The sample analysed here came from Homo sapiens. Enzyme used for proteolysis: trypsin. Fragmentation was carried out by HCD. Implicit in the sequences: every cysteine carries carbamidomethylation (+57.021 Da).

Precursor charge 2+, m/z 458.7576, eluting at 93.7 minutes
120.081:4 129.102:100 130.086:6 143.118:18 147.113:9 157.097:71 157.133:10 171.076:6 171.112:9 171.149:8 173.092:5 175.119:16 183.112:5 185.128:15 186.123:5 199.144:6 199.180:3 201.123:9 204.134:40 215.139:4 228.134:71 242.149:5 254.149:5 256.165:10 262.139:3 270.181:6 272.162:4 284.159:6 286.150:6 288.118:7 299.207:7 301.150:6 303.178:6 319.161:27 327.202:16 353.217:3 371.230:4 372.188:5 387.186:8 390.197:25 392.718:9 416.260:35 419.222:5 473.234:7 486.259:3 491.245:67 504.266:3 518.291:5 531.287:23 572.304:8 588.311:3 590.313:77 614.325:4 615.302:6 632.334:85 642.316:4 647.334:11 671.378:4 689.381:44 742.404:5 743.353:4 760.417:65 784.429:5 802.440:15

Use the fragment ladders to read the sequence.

Precursor record: m/z 458.7576 | charge 2+ | neutral mass 915.501 Da.

Reading from the C-terminal end, the y series starts at water plus a proton (19.018):
y1 147.113: +128.095 = K
y2 204.134: +57.021 = G
y3 319.161: +115.027 = D
y4 390.197: +71.036 = A
y5 491.245: +101.048 = T
y6 590.313: +99.068 = V
y7 689.381: +99.068 = V
y8 760.417: +71.036 = A
The gap from the last y ion to the whole peptide (MH+) is 156.09, which corresponds to a gap that fits R, or G + V (order open)

b ladder, starting at 1.007 for a proton, read from the N-terminus:
b? 157.097: +156.090 = a gap that fits R, or G + V (order open)
b? 228.134: +71.037 = A
b? 327.202: +99.068 = V

Reading, N- to C-terminus: <gap 156.090>AVVTADGK (unresolved stretches are given as masses).

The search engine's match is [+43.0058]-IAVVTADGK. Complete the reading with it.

[+43.0058]-I weighs 156.090, for the gap of 156.090.
Whole peptide: calculated 915.503 Da, measured 915.501.

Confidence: 99%
Marked peaks: 129.102 a(1); 130.086 y(1)-NH3; 143.118 int. AV-CO; 147.113 y(1); 157.097 b(1); 171.112 int. AV; 171.149 int. VV-CO; 173.092 int. TA; 183.112 int. VT-H2O; 186.123 y(2)-H2O; 199.144 int. VV; 201.123 int. VT; 204.134 y(2); 228.134 b(2); 254.149 int. VTA-H2O; 270.181 int. AVV; 272.162 int. VTA; 288.118 int. TAD; 299.207 a(3); 301.150 y(3)-H2O; 319.161 y(3); 327.202 b(3); 371.230 int. AVVT; 372.188 y(4)-H2O; 387.186 int. VTAD; 390.197 y(4); 473.234 y(5)-H2O; 491.245 y(5); 572.304 y(6)-H2O; 590.313 y(6); 689.381 y(7); 742.404 y(8)-H2O; 760.417 y(8)